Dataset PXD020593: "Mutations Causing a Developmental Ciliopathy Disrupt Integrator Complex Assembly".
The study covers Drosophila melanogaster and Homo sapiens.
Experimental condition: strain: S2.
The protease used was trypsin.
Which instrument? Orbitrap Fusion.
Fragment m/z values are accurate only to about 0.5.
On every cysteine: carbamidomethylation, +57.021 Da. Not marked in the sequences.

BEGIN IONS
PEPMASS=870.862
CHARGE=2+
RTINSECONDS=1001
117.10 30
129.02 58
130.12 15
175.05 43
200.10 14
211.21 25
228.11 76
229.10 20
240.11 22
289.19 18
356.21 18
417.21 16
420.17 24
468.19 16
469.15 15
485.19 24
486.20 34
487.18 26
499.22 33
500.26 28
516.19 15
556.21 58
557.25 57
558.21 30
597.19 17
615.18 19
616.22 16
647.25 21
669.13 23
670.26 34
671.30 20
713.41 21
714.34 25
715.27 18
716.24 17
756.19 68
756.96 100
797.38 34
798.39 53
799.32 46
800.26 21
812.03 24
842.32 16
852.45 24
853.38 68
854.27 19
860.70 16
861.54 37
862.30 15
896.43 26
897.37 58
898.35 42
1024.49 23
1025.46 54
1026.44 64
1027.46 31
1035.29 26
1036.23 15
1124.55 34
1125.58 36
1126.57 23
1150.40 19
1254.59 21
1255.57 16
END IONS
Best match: LNSM(+15.99)EDSDADNLMNR
Posterior probability: 0.99
Mods: oxidation on M4; Bonds covered: 8 of 14; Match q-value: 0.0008; Species: Drosophila melanogaster; Measured neutral mass: 1739.709 Da; Order not fixed by the main ion series: L1-N2, S3-E5, S7-D8, A9-D10, N11-L12
Explained peaks: 175.05 is y1, 200.10 is a2, 211.21 is b2-NH3, 228.11 is b2, 289.19 is y2, 417.21 is y7(2+), 420.17 is y3, 516.19 is y4-NH3, 647.25 is y5, 861.54 is p-H2O(2+), 1035.29 is y9, 1036.23 is y9+i, 1150.40 is y10